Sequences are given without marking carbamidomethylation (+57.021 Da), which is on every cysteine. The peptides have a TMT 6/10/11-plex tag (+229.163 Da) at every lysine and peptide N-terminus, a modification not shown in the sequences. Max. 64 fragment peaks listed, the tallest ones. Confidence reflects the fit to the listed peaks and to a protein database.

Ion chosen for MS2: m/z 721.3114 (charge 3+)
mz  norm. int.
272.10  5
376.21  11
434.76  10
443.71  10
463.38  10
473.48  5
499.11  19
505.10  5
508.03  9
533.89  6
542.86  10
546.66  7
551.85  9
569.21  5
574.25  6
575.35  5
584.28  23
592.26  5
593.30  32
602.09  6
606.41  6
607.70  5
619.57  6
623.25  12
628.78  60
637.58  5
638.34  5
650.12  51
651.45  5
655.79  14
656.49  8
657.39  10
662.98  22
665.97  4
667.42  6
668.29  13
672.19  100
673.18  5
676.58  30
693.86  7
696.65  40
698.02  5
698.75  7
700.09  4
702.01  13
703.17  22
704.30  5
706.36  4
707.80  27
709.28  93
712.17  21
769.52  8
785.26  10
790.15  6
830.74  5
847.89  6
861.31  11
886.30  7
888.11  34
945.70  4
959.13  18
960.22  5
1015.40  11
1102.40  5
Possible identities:
1. IPESETESTAS(ph)APNS(ph)PR | 65%
2. IPESETEST(ph)ASAPNS(ph)PR | 15%
3. IPESETES(ph)TASAPNS(ph)PR | 10%
Taxon: Homo sapiens | Observed mass: 2160.912 Da
Interpreted peaks (best match): 272.10 is y2 | 443.71 is b6^2 | 542.86 is b8-H2O^2 | 551.85 is b8^2 | 569.21 is b3 | 574.25 is y10^2 | 593.30 is b9-H2O^2 | 623.25 is y6-H3PO4 | 628.78 is b10-H2O^2 | 650.12 is y5 | 672.19 is b11-H3PO4^2 | 703.17 is y6-H2O | 704.30 is y6-H2O 13C | 707.80 is b12-H3PO4^2 | 712.17 is b11-H2O^2 | 785.26 is b5 | 790.15 is y7-H3PO4 | 861.31 is y16-H3PO4^2 or y8-H3PO4 | 886.30 is b6 | 888.11 is y7 | 959.13 is y8 | 960.22 is y8 13C | 1015.40 is b7 | 1102.40 is b8

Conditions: This one is from Homo sapiens. Enzyme: trypsin. The peptide ions were fragmented by CID; the mass spectrometer was Orbitrap Fusion Lumos. Fragment tolerance: 0.5 m/z.